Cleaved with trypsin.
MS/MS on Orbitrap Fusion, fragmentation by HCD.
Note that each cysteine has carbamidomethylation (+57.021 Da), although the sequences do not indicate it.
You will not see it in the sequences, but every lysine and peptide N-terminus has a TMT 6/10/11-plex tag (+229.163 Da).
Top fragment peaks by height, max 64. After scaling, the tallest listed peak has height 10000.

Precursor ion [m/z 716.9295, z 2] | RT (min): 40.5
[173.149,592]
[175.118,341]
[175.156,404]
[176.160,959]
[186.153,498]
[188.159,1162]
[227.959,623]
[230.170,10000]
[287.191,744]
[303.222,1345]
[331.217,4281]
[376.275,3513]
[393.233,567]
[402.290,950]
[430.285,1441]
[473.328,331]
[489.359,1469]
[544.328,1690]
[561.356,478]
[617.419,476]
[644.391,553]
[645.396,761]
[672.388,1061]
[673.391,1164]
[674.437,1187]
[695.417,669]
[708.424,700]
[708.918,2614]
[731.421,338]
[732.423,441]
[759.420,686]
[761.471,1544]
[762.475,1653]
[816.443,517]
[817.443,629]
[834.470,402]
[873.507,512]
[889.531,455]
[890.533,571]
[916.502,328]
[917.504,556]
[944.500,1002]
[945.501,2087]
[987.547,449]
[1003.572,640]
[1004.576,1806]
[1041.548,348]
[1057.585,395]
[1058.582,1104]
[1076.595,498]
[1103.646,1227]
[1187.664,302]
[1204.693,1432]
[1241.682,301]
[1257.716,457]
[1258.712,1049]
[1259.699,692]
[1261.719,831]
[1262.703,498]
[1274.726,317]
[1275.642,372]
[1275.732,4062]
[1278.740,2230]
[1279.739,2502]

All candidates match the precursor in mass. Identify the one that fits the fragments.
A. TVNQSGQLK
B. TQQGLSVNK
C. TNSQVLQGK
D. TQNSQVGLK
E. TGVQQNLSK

Answer: A, TVNQSGQLK. The b and y ion matches total 15 for A, 3 for B, 6 for C, 5 for D and 3 for E.

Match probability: 0.99
Labelled peaks: 230.170 (cleaved tag), 331.217 (b(1)), 376.275 (y(1)), 544.328 (b(3)), 761.471 (y(5)), 489.359 (y(2)), 430.285 (b(2)), 303.222 (a(1)), 674.437 (y(4)), 672.388 (b(4)), 944.500 (b(7)), 402.290 (a(2)), 759.420 (b(5)), 1003.572 (y(7)), 644.391 (a(4)), 816.443 (b(6)), 617.419 (y(3)), 889.531 (y(6)), 1057.585 (b(8)), 731.421 (a(5)), 916.502 (a(7))